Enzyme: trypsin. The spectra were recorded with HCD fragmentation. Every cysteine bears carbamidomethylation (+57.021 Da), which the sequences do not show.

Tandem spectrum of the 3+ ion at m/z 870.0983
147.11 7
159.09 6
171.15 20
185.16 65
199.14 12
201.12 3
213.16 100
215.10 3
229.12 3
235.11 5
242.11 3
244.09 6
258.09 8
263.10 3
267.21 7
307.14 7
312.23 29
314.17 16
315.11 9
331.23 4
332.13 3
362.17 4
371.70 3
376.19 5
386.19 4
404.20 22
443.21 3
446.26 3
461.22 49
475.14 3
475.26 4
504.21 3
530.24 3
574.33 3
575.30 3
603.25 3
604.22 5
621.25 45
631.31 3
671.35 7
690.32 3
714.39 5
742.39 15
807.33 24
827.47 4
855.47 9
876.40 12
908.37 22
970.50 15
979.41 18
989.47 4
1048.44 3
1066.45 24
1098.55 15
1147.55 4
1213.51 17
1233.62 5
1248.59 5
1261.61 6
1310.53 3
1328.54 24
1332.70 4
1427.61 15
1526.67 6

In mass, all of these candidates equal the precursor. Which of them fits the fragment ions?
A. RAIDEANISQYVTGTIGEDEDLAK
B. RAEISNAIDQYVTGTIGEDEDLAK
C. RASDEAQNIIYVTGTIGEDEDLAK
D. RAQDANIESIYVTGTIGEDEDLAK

RAEISNAIDQYVTGTIGEDEDLAK, choice B.

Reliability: 99%
Ions assigned:
147.11,y1
201.12,y2-NH3
331.23,y3
371.70,b7^2
446.26,y4
575.30,y5
631.31,b11^2
671.35,b6
714.39,a7
742.39,b7
827.47,a8
855.47,b8
876.40,y8
970.50,b9
989.47,y9
1098.55,b10
1147.55,y11
1233.62,a11
1248.59,y12
1261.61,b11
Probable second peptide in the scan: LVVVDFSATWCGPCK (2+), giving b2 213.16, y2 307.14, b3 312.23, y3 404.20, y4 461.22, y5 621.25, y6 807.33, y7 908.37, y8 979.41, y9 1066.45, y10 1213.51, y11 1328.54, y12 1427.61, y13 1526.67